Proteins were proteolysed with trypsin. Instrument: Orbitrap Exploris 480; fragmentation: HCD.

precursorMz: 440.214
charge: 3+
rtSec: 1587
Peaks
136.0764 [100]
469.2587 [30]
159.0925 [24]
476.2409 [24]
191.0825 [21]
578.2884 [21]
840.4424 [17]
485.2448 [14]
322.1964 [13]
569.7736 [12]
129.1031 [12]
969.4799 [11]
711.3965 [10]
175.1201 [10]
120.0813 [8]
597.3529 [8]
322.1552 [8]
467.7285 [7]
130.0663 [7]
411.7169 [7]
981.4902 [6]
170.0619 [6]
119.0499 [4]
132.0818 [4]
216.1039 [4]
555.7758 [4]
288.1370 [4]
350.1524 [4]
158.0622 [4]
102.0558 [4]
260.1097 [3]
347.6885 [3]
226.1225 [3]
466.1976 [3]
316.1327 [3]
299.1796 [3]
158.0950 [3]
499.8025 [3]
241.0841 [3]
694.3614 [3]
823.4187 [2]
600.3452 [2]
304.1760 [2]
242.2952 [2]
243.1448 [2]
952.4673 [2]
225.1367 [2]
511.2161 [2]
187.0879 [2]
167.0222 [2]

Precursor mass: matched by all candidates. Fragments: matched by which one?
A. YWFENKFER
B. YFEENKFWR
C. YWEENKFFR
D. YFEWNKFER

Candidate C: YWEENKFFR. Count of matched b and y ions: 7 for A, 2 for B, 10 for C and 3 for D.

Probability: 0.99
Peaks accounted for: {"175.12": "y1", "469.26": "y3", "597.35": "y4", "299.18": "y4^2", "711.40": "y5", "840.44": "y6", "969.48": "y7", "485.24": "y7^2", "578.29": "y8^2", "350.15": "b2", "158.10": "y1-17", "304.18": "y2-18", "347.69": "y5-17^2", "823.42": "y6-17", "411.72": "y6-18^2", "952.47": "y7-17", "476.24": "y7-18^2", "569.77": "y8-17^2", "322.16": "a2", "243.14": "int(NK)", "288.14": "int(WE-28)", "316.13": "int(WE)", "102.06": "imm. E", "120.08": "imm. F", "136.08": "imm. Y", "159.09": "imm. W"}